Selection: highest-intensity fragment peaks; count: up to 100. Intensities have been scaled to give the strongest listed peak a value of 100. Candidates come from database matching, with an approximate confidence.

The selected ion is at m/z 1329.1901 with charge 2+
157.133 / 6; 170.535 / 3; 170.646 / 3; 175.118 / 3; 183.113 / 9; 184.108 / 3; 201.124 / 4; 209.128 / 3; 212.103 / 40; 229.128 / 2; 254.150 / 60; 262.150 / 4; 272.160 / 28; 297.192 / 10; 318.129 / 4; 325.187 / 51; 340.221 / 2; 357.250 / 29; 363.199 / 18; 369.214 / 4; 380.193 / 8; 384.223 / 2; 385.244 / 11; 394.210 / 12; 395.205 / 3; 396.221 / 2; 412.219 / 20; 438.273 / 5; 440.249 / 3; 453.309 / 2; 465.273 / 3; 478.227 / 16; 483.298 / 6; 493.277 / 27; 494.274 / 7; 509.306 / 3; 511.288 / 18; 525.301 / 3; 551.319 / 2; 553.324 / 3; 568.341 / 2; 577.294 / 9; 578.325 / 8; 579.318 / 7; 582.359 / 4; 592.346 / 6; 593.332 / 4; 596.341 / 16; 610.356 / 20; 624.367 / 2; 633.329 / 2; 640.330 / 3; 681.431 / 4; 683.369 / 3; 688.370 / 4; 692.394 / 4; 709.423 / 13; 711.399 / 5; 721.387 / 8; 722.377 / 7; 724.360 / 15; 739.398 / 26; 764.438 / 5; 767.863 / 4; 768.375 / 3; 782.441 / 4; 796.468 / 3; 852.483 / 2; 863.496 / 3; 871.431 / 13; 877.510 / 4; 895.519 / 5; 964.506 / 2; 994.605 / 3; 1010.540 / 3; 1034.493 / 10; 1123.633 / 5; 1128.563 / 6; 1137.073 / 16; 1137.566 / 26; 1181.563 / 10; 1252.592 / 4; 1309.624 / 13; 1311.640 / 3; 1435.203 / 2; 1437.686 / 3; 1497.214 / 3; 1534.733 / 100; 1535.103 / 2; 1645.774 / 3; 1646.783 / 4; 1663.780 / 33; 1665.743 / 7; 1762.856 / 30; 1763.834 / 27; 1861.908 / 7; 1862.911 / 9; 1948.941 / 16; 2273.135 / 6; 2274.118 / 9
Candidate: LSAIPNISVVEPQGAFYFFVDTSR
Conf.: confident, 99%
Modified residues: none; Calculated mass: 2656.3537 Da; Precursor mass error: +4.5 ppm; Explained intensity: 75%; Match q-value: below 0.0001; Order taken from the database: L1-S2, P5-N6
Fragment annotation: 175.118 [y1], 183.113 [b2-H2O], 184.108 [int. PN-CO], 201.124 [b2], 212.103 [int. PN], 254.150 [b3-H2O], 262.150 [y2], 272.160 [b3], 325.187 [int. IPN], 357.250 [a4], 363.199 [y3], 369.214 [int. SAIP], 385.244 [b4], 394.210 [int. FFV], 396.221 [int. AIPN], 412.219 [int. PNIS], 438.273 [int. IPNI], 478.227 [y4], 511.288 [int. PNISV], 577.294 [y5], 578.325 [b6-H2O], 579.318 [b6-NH3], 596.341 [b6], 610.356 [int. PNISVV], 681.431 [a7], 692.394 [b7-NH3], 709.423 [b7], 724.360 [y6], 767.863 [y13++], 796.468 [b8], 871.431 [y7], 877.510 [b9-H2O], 895.519 [b9], 994.605 [b10], 1034.493 [y8], 1123.633 [b11], 1128.563 [y20-NH3++], 1137.073 [y20++], 1137.566 [y20++ M+1], 1181.563 [y9], 1252.592 [y10], 1309.624 [y11], 1437.686 [y12], 1534.733 [y13], 1645.774 [y14-H2O], 1646.783 [y14-H2O M+1], 1663.780 [y14], 1762.856 [y15], 1861.908 [y16], 1862.911 [y16 M+1], 1948.941 [y17], 2273.135 [y20]

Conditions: Material from Akkermansia muciniphila ATCC BAA-835 was analysed. Sample conditions: strain: MucT (ATCC BAA-835); material: cells; medium: basal medium; treatment: vehicle control; time: 21 h. The protein sample was treated with trypsin for digestion. Spectra were acquired by HCD fragmentation; the instrument was Orbitrap Exploris 480.